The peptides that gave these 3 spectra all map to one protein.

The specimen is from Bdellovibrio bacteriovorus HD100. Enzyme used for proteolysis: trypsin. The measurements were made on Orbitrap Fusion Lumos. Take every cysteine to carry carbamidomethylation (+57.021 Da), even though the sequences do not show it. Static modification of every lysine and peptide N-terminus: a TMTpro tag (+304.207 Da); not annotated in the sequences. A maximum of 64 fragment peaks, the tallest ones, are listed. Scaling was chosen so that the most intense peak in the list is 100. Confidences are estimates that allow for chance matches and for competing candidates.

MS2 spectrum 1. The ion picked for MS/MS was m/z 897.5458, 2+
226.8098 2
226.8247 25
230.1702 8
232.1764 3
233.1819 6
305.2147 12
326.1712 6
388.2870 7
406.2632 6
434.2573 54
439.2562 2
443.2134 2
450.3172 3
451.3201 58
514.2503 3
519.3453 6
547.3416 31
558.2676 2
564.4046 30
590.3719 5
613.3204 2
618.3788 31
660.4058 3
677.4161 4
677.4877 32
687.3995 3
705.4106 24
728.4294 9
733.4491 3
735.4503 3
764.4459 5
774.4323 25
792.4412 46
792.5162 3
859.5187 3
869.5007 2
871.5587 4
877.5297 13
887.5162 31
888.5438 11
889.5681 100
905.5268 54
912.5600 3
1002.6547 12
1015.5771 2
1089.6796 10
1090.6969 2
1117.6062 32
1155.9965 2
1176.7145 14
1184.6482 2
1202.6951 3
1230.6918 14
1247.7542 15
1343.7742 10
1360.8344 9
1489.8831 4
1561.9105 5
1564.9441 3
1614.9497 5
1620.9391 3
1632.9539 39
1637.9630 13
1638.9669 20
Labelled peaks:
305.2147,whole tag
326.1712,LPD internal
406.2632,a1+
434.2573,b1+
439.2562,LPDI internal
451.3201,y1+
519.3453,a2+
547.3416,b2+
564.4046,y2+
618.3788,b3+
677.4161,a4+
677.4877,y3+
687.3995,b4-H2O+
705.4106,b4+
764.4459,a5+
774.4323,b5-H2O+
792.4412,b5+
792.5162,y4+
871.5587,y5-H2O+
877.5297,a6+
887.5162,b6-H2O+
888.5438,precursor-H2O++
889.5681,y5+
905.5268,b6+
1002.6547,y6+
1089.6796,y7+
1117.6062,b8+
1176.7145,y8+
1202.6951,a9+
1230.6918,b9+
1247.7542,y9+
1343.7742,b10+
1360.8344,y10+
Hits: {"EIASSLPDILK": "confident, 99%"}

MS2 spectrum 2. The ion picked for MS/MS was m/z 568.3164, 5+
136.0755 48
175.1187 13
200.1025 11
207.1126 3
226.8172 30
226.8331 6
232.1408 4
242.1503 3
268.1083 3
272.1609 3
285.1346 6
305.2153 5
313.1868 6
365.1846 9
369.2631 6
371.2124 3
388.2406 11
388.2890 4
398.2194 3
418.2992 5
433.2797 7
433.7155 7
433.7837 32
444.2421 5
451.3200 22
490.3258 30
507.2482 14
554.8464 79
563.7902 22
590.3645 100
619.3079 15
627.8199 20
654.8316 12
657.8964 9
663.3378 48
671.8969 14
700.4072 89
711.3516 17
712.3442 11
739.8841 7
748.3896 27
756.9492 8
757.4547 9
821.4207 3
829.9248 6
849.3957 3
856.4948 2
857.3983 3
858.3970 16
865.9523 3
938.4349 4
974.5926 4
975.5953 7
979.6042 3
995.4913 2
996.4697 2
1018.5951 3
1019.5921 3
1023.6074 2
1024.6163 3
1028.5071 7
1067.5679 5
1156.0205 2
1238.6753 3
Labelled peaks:
136.0755,Y immonium
175.1187,y1+
200.1025,AQ internal
242.1503,QI internal
285.1346,FH internal
305.2153,whole tag
313.1868,IAQ internal
365.1846,y6++
369.2631,b1++
371.2124,y3-NH3+
388.2406,y3+
398.2194,IFH internal
433.7155,y7++
433.7837,b2++
490.3258,b3++
507.2482,y8++
554.8464,b4++
563.7902,y9++
590.3645,b5++
619.3079,y10-NH3++
627.8199,y10++
654.8316,y11-NH3++
663.3378,y11++
671.8969,b6++
700.4072,b7++
711.3516,y6-H2O+
739.8841,y13-NH3++
748.3896,y13++
756.9492,b8++
757.4547,b8++ isotope
829.9248,y14++
849.3957,y7-NH3+
856.4948,b10++
996.4697,y8-NH3+
Hits: {"KELEAYGIAQIFHPEDGRR": "confident, 99%"}

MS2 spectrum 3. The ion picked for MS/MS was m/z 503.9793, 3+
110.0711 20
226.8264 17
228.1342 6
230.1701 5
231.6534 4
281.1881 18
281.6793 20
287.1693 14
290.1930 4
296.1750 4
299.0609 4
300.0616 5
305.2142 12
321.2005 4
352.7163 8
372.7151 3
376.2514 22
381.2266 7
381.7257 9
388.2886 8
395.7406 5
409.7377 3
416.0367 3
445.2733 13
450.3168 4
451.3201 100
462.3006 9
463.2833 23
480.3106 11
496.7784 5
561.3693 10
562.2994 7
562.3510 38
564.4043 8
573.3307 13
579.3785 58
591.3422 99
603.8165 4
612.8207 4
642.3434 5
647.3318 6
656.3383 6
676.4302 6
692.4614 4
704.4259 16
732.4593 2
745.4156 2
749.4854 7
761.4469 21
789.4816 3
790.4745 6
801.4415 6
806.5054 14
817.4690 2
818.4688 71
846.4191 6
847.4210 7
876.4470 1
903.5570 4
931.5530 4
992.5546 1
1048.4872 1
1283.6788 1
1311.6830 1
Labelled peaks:
228.1342,LGG internal
281.6793,y2-NH3++
290.1930,y2++
305.2142,whole tag
376.2514,b1+
445.2733,b2-H2O+
451.3201,y1+
463.2833,b2+
561.3693,y2-H2O+
562.3510,y2-NH3+
573.3307,b3-H2O+
579.3785,y2+
591.3422,b3+
676.4302,a4+
692.4614,y3+
704.4259,b4+
732.4593,y4-NH3+
749.4854,y4+
761.4469,b5+
789.4816,y5-NH3+
790.4745,a6+
801.4415,b6-NH3+
806.5054,y5+
818.4688,b6+
903.5570,a7+
931.5530,b7+
Hits: {"ASQLGGLQK": "confident, 99%"}

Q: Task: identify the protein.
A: Fused isobutyryl-CoA mutase (icmF, Q6MLZ8).

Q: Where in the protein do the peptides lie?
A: KELEAYGIAQIFHPEDGRR (107-125), EIASSLPDILK (274-284), ASQLGGLQK (457-465).

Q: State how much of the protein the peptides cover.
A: Sequence coverage is 4% (39 of 1079 residues).